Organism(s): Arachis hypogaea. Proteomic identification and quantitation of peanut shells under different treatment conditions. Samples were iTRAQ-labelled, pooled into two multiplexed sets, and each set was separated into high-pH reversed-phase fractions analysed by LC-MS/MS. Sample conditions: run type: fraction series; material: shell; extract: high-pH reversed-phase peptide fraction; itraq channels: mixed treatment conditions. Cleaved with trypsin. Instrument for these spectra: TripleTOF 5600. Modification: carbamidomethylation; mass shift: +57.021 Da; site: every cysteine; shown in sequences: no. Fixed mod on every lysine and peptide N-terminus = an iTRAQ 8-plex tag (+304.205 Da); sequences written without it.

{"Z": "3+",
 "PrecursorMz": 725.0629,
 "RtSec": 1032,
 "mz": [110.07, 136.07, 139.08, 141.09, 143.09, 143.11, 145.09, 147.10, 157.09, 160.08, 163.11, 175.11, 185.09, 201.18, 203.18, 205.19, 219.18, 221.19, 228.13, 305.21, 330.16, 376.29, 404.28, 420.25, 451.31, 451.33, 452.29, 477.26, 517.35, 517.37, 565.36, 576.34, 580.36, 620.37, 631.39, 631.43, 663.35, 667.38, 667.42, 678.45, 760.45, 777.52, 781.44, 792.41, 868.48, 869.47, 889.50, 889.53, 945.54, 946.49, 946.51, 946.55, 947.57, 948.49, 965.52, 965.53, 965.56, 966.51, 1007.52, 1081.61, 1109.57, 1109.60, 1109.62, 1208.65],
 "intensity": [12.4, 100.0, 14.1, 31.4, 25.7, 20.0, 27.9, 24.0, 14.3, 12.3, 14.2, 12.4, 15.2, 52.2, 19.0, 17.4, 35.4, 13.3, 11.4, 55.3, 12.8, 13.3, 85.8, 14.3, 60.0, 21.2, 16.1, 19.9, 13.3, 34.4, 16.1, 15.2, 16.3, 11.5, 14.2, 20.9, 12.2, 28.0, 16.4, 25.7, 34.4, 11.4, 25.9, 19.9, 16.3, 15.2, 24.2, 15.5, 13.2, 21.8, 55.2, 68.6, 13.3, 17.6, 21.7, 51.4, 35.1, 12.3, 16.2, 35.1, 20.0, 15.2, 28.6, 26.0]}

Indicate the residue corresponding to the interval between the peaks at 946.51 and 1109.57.
They sit 163.06 apart, and that matches tyrosine (Y) (residue mass 163.06).

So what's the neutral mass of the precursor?
2172.167 Da, obtained as 3 × (m/z − 1.00728).

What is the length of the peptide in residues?
It has 14 residues.

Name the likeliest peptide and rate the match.
VLNEEGYVPSNSEK - 99%

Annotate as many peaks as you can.
b1 = 404.28 | y1 = 451.31 | b6 = 946.51 | b2 = 517.37 | b4 = 760.45 | y3 = 667.38 | b8 = 1208.65 | y4 = 781.44 | b5 = 889.50 | y6 = 965.52 | b7 = 1109.57 | y6-NH3 = 948.49 | y5 = 868.48 | y2 = 580.36 | a1 = 376.29

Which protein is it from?
Cytochrome b561 and DOMON domain-containing protein (Ahy_A02g009807, A0A445EI74), residues 199 to 212 (other genes whose proteins hold it: 1).

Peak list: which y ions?
y1, y2, y3, y4, y5 and y6.

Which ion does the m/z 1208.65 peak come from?
The signal at m/z 1208.65 corresponds to b8, namely the first 8 residues (VLNEEGYV), charge 1+.

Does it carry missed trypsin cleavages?
Zero missed sites.